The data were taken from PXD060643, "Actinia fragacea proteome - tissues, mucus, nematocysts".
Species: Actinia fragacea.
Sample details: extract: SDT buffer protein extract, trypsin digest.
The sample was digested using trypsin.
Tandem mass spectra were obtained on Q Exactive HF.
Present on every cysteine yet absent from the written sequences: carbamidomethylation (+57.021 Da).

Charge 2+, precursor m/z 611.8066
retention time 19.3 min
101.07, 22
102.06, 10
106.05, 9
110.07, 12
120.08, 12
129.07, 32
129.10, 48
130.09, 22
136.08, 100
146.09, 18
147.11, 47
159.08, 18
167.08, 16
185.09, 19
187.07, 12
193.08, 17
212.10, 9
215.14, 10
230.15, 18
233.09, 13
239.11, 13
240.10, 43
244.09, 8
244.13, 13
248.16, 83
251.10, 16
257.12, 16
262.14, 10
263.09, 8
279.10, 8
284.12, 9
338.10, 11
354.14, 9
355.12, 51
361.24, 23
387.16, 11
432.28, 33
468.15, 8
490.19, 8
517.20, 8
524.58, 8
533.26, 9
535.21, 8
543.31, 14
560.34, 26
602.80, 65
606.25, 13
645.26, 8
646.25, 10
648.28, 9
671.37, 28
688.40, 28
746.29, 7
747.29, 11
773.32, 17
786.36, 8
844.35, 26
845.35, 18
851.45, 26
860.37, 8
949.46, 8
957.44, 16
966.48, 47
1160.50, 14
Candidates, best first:
1) QQDYQQAITK (prob. 99%)
Modifications: none | Chemical formula: C52H83N15O19 | Calculated mass: 1221.5990 Da | Intensity explained: 72% | Bond coverage: 8 of 9 | Observed mass: 1221.599 Da
Fragment ions: 101.07 = a1, 129.10 = y1-18, 130.09 = y1-17, 136.08 = immonium Y, 147.11 = y1, 215.14 = int. IT, 230.15 = y2-18, 239.11 = b2-18, 240.10 = b2-17, 244.09 = int. QD, 248.16 = y2, 251.10 = int. DY-28, 257.12 = b2, 279.10 = int. DY, 354.14 = b3-18, 355.12 = b3-17, 361.24 = y3, 432.28 = y4, 517.20 = b4-18, 535.21 = b4, 543.31 = y5-17, 560.34 = y5, 602.80 = prec-18^2+, 645.26 = b5-18, 646.25 = b5-17, 671.37 = y6-17, 688.40 = y6, 773.32 = b6-18, 844.35 = b7-18, 845.35 = b7-17, 851.45 = y7, 949.46 = y8-17, 957.44 = b8-18, 966.48 = y8